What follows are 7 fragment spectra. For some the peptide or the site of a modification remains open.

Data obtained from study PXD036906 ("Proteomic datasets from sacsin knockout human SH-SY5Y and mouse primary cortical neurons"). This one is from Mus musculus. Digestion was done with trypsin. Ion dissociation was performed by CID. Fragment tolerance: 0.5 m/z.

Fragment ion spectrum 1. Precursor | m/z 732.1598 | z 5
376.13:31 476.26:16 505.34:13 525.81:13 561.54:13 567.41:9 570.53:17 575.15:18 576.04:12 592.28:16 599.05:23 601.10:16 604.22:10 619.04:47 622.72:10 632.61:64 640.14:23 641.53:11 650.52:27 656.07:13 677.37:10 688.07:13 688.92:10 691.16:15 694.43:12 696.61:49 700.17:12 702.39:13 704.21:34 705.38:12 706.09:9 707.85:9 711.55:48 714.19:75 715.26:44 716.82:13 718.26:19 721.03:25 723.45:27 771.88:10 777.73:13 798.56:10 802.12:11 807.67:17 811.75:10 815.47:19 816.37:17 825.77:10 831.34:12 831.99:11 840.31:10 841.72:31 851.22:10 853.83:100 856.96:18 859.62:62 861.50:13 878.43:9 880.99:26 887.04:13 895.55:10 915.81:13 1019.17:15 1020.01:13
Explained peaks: y1 (376.13) | y10^2 (619.04) | b3 (505.34)
Interpretation: [TMT6plex]-FAGYVTSIAATELEDDDDDYSSSTSLLGQK[TMT6plex]
Estimated confidence: tentative, 60%
Next best: another sequence or form, tentative, 40%
Precursor neutral mass: 3655.763 Da

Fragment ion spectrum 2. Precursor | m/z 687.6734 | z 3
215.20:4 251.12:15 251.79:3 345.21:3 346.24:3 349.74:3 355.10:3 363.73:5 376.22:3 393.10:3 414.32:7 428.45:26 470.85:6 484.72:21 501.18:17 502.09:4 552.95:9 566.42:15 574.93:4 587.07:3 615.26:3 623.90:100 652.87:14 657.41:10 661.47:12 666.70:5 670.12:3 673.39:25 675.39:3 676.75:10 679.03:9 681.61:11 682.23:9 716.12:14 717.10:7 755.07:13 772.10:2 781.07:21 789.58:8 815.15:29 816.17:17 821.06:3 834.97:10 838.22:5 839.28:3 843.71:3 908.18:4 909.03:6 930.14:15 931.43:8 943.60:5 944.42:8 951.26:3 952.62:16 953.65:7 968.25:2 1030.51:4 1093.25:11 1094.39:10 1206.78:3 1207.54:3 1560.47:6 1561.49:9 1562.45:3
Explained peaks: y3 (393.10) | y4 (552.95) | y5 (716.12) | y6 (815.15) | y7 (930.14) | y8 (1093.25) | y12 (1560.47) | y12^2 (781.07) | b2 (501.18) | b2^2 (251.12) | b4^2 (363.73) | b5^2 (428.45) | b6 (968.25) | b6^2 (484.72) | b7^2 (566.42) | b8^2 (623.90) | b9^2 (673.39) | b10^2 (755.07) | b11^2 (834.97) | b12^2 (908.18) | b13^2 (944.42) | b6-17 (951.26) | prec-18^3 (681.61) | b2 13C (502.09) | y5 13C (717.10) | y6 13C (816.17)
Interpretation: [TMT6plex]-RDPQELYDVYC[Carbamidomethyl]FAR
Estimated confidence: confident, 99%
Next best: none
Modifications: a TMT 6/10/11-plex tag on the N-terminus and carbamidomethylation on C11; Precursor error: -0.2 ppm; Bond coverage: 11 of 13; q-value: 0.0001; Precursor neutral mass: 2059.998 Da

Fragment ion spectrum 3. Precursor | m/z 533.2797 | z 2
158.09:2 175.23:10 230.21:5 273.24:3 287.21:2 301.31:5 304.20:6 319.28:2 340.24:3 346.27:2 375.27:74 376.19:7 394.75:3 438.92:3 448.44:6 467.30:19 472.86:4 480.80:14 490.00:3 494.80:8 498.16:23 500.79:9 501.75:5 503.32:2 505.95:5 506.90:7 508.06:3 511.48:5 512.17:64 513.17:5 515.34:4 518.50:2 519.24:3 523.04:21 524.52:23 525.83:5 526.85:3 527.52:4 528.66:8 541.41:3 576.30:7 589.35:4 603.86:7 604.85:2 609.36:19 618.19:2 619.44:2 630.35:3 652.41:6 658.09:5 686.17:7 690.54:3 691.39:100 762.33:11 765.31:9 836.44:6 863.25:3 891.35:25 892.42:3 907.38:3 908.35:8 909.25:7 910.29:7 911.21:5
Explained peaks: y1 (175.23) | y2 (304.20) | y3 (375.27) | y5 (618.19) | y6 (765.31) | b1 (301.31) | b2 (448.44) | b3 (576.30) | b4 (691.39) | b5 (762.33) | b6 (891.35) | y1-17 (158.09) | a1 (273.24) | prec-18^2 (524.52) | y3 13C (376.19) | b6 13C (892.42)
Interpretation: [TMT6plex]-AFQDAER
Estimated confidence: confident, 99%
Next best: none
Modifications: a TMT 6/10/11-plex tag on the N-terminus; Precursor error: -0.5 ppm; Bond coverage: 6 of 6; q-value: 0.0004; Precursor neutral mass: 1064.545 Da

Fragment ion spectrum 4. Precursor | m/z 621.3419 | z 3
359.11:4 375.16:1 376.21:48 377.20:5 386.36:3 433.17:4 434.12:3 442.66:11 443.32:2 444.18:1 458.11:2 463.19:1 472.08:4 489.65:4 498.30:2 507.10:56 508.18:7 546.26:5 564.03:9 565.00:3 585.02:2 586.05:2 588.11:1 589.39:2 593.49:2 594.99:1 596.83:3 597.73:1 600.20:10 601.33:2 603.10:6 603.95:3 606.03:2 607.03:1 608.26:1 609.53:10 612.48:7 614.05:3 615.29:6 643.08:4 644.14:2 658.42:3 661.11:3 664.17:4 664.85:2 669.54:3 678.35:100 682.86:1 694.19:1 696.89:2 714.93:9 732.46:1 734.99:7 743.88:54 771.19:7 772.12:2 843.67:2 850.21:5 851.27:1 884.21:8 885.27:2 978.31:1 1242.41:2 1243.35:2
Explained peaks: y1 (376.21) | y2 (507.10) | y5 (850.21) | y6 (978.31) | y6^2 (489.65) | y7^2 (546.26) | b4 (643.08) | b5 (771.19) | b6 (884.21) | b6^2 (442.66) | b8^2 (564.03) | b9 (1242.41) | b10^2 (678.35) | b11^2 (743.88) | y1 13C (377.20) | y2 13C (508.18) | b4 13C (644.14) | b5 13C (772.12) | y5 13C (851.27) | b6 13C (885.27) | b9 13C (1243.35)
Interpretation: [TMT6plex]-EVGQQLQDDLMK[TMT6plex]
Estimated confidence: confident, 99%
Next best: none
Modifications: a TMT 6/10/11-plex tag on the N-terminus and a TMT 6/10/11-plex tag on K12; Precursor error: +1.0 ppm; Bond coverage: 8 of 11; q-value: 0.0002; Precursor neutral mass: 1861.004 Da

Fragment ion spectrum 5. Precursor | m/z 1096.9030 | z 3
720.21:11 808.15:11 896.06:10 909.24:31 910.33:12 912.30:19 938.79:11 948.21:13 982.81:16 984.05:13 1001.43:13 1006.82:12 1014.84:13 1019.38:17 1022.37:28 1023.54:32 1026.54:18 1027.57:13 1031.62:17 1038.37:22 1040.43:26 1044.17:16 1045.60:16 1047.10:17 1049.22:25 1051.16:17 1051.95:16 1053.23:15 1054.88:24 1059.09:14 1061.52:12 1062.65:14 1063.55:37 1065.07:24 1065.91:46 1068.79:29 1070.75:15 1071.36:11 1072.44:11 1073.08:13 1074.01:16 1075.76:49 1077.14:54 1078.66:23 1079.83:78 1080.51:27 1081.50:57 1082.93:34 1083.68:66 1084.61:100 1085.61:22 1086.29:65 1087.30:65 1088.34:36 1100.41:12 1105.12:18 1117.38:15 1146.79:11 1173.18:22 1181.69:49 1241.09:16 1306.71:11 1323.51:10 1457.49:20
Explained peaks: y5 (808.15) | y6 (909.24) | y7 (1022.37) | y10 (1323.51) | y18^2 (1026.54) | b15^2 (912.30) | b19^2 (1083.68) | b22^2 (1241.09) | b21-18^2 (1181.69) | b16^2 or b6-18 (948.21) | y6 13C (910.33)
Interpretation: [TMT6plex]-DLEEHIISAGLADMVAAAETITTDSEK[TMT6plex]
Estimated confidence: fairly confident, 90%
Next best: none
Modifications: a TMT 6/10/11-plex tag on the N-terminus and a TMT 6/10/11-plex tag on K27; Precursor error: +0.7 ppm; Bond coverage: 7 of 26; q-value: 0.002; Precursor neutral mass: 3287.687 Da

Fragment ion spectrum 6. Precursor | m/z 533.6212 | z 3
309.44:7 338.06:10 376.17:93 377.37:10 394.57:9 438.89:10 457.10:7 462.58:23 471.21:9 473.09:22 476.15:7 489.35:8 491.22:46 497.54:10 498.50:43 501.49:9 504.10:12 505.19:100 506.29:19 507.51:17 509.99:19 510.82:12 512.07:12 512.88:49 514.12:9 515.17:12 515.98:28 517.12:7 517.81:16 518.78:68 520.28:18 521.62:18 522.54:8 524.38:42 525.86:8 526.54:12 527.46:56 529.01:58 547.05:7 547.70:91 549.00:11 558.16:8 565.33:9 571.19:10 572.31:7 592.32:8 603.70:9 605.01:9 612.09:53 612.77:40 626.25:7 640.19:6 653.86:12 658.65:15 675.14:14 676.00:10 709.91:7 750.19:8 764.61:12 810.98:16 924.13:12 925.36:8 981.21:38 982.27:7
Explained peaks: y1 (376.17) | y2 (505.19) | y3^2 (309.44) | y4 (675.14) | y4^2 (338.06) | y5^2 (394.57) | y8^2 (603.70) | b4 (810.98) | b5 (924.13) | b5^2 (462.58) | b6 (981.21) | b6^2 (491.22) | b7^2 (547.70) | b8^2 (612.09) | prec-18^3 (527.46) | y2 13C (506.29) | b6 13C (982.27)
Interpretation: [TMT6plex]-YC[Carbamidomethyl]EELGLEK[TMT6plex]
Estimated confidence: confident, 98%
Next best: none
Modifications: a TMT 6/10/11-plex tag on the N-terminus, carbamidomethylation on C2 and a TMT 6/10/11-plex tag on K9; Precursor error: -0.6 ppm; Bond coverage: 6 of 8; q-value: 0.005; Precursor neutral mass: 1597.842 Da

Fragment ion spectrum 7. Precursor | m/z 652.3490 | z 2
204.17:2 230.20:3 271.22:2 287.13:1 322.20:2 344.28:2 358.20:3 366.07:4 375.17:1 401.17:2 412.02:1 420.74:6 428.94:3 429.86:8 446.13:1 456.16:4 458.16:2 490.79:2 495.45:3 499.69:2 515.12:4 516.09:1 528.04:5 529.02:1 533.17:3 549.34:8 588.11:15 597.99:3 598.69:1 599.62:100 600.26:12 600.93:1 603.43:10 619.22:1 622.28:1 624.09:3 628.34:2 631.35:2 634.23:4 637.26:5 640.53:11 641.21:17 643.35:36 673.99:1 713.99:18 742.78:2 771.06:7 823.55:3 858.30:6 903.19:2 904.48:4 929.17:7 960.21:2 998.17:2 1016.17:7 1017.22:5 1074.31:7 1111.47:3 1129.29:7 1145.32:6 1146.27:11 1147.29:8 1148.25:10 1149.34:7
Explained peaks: y5 (533.17) | y9 (903.19) | y10 (960.21) | b4 (458.16) | b8 (858.30) | b9 (929.17) | b10 (1016.17) | b11 (1129.29) | y4-17 (428.94) | b10-18 (998.17) | b11-18 (1111.47) | a4 (429.86) | prec-18^2 (643.35)
Interpretation: [TMT6plex]-GGGGGQQSASLR
Estimated confidence: confident, 99%
Next best: none
Modifications: a TMT 6/10/11-plex tag on the N-terminus; Precursor error: -0.7 ppm; Bond coverage: 8 of 11; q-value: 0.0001; Precursor neutral mass: 1302.683 Da